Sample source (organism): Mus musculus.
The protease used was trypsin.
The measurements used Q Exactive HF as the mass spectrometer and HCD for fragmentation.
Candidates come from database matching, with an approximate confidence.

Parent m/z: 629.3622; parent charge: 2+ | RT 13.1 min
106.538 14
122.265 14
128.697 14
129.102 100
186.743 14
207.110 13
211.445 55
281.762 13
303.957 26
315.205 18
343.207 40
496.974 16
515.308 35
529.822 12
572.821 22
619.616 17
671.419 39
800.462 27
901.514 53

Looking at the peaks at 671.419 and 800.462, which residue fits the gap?
The gap comes to 129.043. The residue that fits is glutamate (E), residue mass 129.043.

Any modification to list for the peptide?
None to report.

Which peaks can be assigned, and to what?
343.207: y3 +PAR, 671.419: y6 +SKI, 800.462: y7 +E, 901.514: y8 +T, 515.308: y9++ +K, 572.821: y10++ +D

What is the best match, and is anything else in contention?
LDKTESKIPAR (prob. 0.99)